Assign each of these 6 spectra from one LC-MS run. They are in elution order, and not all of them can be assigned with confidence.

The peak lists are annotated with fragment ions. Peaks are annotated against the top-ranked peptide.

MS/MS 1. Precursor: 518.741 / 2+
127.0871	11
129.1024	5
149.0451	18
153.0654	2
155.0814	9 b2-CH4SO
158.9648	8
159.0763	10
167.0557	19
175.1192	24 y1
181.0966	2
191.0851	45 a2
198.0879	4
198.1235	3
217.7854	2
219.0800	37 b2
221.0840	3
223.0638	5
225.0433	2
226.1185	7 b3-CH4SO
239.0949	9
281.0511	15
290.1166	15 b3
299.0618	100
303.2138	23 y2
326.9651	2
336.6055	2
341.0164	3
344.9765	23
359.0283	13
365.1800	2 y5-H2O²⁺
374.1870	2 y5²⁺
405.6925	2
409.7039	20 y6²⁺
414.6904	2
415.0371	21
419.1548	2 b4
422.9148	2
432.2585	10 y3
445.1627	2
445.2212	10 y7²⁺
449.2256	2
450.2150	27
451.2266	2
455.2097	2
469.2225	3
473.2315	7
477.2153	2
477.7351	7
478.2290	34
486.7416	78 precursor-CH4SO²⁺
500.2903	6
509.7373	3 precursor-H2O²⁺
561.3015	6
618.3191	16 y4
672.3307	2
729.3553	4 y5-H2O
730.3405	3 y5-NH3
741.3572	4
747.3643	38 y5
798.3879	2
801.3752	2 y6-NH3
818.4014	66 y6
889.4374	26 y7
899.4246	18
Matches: {"M[Oxidation]AAEE[Carbamidomethyl]EKR": "tentative, 60%", "M[Oxidation]AAE[Carbamidomethyl]EEKR": "doubtful, 15%", "something unlisted": "doubtful, 25%"}

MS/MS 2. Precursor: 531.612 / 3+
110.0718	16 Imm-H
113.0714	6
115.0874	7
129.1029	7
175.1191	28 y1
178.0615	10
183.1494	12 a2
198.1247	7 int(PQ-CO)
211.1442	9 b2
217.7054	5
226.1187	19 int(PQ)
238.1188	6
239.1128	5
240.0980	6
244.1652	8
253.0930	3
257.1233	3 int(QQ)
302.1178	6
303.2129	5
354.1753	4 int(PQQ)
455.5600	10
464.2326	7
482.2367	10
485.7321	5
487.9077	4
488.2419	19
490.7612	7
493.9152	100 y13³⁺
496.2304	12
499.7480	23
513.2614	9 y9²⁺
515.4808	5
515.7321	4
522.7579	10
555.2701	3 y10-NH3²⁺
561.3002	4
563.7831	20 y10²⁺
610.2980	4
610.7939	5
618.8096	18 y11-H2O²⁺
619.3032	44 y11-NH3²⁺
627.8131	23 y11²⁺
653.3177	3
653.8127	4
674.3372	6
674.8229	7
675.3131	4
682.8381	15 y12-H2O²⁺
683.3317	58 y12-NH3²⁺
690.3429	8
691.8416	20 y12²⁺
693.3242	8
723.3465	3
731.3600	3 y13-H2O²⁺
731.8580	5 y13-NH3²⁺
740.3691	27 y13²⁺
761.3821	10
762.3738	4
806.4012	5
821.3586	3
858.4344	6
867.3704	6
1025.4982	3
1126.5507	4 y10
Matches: {"LPQQTGD[Carbamidomethyl]HAGIKDR": "doubtful, 30%", "something unlisted": "leaning, 70%"}

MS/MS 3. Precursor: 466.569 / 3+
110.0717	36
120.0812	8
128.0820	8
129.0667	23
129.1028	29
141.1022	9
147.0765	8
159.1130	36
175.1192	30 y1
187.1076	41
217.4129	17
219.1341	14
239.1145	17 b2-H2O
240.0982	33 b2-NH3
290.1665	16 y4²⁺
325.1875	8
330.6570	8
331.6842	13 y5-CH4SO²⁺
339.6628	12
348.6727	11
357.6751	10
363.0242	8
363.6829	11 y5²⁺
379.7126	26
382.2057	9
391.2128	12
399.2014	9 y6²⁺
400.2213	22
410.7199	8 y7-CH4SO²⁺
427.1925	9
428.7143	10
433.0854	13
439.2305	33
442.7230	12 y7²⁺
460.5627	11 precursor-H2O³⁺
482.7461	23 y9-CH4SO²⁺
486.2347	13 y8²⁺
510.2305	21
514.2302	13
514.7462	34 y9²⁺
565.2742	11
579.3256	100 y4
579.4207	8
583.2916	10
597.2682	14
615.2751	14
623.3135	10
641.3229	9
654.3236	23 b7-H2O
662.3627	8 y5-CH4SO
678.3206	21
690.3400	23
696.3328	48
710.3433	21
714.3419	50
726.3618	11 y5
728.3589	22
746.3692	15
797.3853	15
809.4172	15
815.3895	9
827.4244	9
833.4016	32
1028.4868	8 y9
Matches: {"QQIGSSAM[Oxidation]P[Oxidation]YKR": "leaning, 75%", "something unlisted": "doubtful, 25%"}

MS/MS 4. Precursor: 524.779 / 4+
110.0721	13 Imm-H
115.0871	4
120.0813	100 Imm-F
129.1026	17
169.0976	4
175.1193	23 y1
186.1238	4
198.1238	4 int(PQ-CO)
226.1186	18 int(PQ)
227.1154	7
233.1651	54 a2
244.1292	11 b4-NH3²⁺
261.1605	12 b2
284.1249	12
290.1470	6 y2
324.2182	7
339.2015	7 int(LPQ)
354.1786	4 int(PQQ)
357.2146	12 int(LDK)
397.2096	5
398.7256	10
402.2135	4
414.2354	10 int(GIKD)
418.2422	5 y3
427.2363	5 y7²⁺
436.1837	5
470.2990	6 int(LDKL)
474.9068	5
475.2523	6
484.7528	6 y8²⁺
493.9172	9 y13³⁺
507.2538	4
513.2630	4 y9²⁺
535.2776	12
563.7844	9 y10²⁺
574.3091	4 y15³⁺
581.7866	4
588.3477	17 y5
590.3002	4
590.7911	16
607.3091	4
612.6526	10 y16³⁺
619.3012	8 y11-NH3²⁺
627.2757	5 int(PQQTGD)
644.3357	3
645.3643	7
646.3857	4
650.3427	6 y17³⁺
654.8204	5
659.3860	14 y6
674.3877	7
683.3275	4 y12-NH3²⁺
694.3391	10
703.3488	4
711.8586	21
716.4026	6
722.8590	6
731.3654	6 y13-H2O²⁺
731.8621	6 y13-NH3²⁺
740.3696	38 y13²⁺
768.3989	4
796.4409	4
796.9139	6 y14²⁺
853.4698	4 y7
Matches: {"FLDKLPQQTGDH[Carbamidomethyl]AGIKDR": "tentative, 40%", "FLDK[Carbamidomethyl]LPQQTGDHAGIKDR": "doubtful, 10%", "FLDKLPQQTGD[Carbamidomethyl]HAGIKDR": "doubtful, 10%", "FLD[Carbamidomethyl]KLPQQTGDHAGIKDR": "doubtful, 10%", "something unlisted": "doubtful, 30%"}

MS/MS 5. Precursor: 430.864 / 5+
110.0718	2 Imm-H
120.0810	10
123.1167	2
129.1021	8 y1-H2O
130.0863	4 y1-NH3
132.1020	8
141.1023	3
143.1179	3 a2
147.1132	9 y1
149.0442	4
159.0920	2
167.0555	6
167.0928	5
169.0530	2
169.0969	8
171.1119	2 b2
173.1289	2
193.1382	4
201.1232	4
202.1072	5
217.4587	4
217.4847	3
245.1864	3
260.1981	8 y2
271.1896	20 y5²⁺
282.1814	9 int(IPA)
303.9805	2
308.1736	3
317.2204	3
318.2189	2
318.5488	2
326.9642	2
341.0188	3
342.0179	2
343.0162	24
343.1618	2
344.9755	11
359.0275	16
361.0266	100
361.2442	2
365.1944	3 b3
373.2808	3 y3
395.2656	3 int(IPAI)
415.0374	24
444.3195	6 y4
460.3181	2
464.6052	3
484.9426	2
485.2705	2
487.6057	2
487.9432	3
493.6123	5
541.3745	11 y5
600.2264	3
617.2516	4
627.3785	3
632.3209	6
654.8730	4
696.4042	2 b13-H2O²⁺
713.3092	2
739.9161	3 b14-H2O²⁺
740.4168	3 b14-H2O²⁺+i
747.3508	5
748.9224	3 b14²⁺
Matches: {"VAH[Carbamidomethyl]PIRPKPPSATSIPAILK": "doubtful, 20%", "[Carbamidomethyl]-VAHPIRPKPPSATSIPAILK": "doubtful, 10%", "VAHPIRPK[Carbamidomethyl]PPSATSIPAILK": "doubtful, 5%", "something unlisted": "leaning, 65%"}

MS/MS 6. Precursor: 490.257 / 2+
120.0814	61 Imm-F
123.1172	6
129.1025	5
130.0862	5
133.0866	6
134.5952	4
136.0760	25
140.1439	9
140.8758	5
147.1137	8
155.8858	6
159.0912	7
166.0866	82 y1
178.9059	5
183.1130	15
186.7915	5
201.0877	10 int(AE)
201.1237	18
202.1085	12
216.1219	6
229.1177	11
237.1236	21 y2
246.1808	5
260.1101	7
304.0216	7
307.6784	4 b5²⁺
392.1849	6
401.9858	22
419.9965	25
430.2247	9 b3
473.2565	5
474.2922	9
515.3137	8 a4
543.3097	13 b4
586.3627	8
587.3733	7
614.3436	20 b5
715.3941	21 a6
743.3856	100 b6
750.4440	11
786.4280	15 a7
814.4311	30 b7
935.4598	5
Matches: {"RIC[Carbamidomethyl]LAEAF": "fairly confident, 95%"}

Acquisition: This one is from Homo sapiens. Proteolytic enzyme: trypsin. Mass spectrometer: Q Exactive. Fragmentation method: HCD.